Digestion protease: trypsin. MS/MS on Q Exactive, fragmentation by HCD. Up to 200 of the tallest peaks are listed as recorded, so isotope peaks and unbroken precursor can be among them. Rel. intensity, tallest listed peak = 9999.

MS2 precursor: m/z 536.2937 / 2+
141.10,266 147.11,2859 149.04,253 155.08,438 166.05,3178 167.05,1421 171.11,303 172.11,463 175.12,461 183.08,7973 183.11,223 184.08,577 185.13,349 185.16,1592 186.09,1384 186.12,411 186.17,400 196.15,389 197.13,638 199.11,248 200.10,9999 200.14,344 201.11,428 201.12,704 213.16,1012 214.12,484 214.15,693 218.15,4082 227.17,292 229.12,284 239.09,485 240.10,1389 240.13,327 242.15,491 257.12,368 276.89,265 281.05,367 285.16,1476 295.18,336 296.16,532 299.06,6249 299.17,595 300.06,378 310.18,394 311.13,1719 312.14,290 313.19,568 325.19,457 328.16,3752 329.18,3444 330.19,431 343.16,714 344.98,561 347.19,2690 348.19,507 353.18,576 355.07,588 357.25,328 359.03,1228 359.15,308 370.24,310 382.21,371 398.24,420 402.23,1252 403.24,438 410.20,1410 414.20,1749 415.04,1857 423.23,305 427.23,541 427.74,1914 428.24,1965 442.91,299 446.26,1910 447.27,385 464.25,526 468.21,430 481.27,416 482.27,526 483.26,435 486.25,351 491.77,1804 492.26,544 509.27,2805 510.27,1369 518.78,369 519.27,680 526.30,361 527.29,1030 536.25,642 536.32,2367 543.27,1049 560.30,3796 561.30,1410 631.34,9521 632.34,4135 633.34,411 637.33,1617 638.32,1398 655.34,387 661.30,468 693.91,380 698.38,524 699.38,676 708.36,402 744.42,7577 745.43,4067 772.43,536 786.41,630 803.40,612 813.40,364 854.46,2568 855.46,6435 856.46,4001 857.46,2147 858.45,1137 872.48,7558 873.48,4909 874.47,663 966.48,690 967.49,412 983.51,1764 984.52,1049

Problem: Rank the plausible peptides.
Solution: AQQLANVEAK (confidence 99%)

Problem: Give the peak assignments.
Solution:
b2	200.10
y6	631.34
b2-NH3	183.08
y7	744.42
y8	872.48
y8-NH3	855.46
y8 isotope	873.48
y6 isotope	632.34
y2	218.15
y7 isotope	745.43
y8-NH3 isotope	856.46
y5	560.30
b3	328.16
y3-H2O	329.18
y1	147.11
y3	347.19
y8-NH3 2nd isotope	857.46
y8-H2O++ isotope	428.24
y8-H2O++	427.74
y4	446.26
y9-H2O++	491.77
y9-NH3	983.51
internal-ANVE	414.20
b3-NH3	311.13
internal-ANV	285.16
y5 isotope	561.30
internal-AN	186.09
y5-NH3	543.27
y9-NH3 isotope	984.52
precursor-H2O++	527.29
internal-NVE	343.16
y2-NH3	201.12
internal-QL-CO	214.15
internal-LAN	299.17
b2-NH3 isotope	184.08
internal-QLA	313.19
y9-NH3++	492.26
internal-QLAN	427.23
y3 isotope	348.19
internal-QL	242.15
internal-NV	214.12
a2	172.11
y3-H2O isotope	330.19
b2 isotope	201.11
internal-LANV	398.24
internal-NV-CO	186.12
y6 2nd isotope	633.34
b7-NH3	708.36
y4 isotope	447.27
internal-QQ	257.12
internal-LA	185.13
y2-H2O	200.14
b4-H2O	423.23
b3-NH3 isotope	312.14
internal-VE	229.12

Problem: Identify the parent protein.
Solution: Major vault protein (Mvp, Q62667), residues 784 to 793.

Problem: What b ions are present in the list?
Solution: b2 and b3.